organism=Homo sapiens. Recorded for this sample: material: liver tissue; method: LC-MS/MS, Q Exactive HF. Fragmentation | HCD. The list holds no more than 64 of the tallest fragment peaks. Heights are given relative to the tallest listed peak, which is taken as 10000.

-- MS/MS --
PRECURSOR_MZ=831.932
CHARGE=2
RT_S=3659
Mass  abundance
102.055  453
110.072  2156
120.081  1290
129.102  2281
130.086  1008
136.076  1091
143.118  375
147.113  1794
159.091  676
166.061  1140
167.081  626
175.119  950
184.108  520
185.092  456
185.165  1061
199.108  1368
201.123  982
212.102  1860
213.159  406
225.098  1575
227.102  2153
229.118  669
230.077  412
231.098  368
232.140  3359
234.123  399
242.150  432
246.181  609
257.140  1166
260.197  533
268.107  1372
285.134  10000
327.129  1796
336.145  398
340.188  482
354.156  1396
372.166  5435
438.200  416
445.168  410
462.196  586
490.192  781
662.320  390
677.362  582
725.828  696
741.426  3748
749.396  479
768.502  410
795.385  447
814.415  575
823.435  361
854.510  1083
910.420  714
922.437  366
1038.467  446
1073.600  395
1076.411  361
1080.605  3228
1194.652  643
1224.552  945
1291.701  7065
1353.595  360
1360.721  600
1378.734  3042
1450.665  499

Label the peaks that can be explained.
  175.119 y1+
  232.140 y2+
  741.426 y7+
  854.510 y8+
  1080.605 y10+
  1194.652 y11+
  1291.701 y12+
  1378.734 y13+
  285.134 b2+
  372.166 b3+
  922.437 b8+
  1360.721 y13-H2O+
  749.396 y14-H2O++
  354.156 b3-H2O+
  257.140 a2+
  167.081 internal-SP-H2O
  184.108 internal-PN-CO
  185.092 internal-SP
  199.108 internal-PE-CO
  201.123 internal-LD-CO
  212.102 internal-PN
  225.098 internal-HS
  227.102 internal-PE
  229.118 internal-LD
  340.188 internal-PEI
  438.200 internal-PNPE
  102.055 imm. E
  110.072 imm. H
  120.081 imm. F

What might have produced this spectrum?
FHSPNPEIPALLDGR, very high, 99%

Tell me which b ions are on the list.
b2, b3 and b8.

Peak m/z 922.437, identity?
You are looking at b8+ at m/z 922.437, which corresponds to the first 8 residues (FHSPNPEI), charge 1+.

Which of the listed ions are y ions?
y1, y2, y7, y8, y10, y11, y12 and y13.

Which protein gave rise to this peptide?
Fatty acid synthase (FASN, P49327), residues 359 to 373.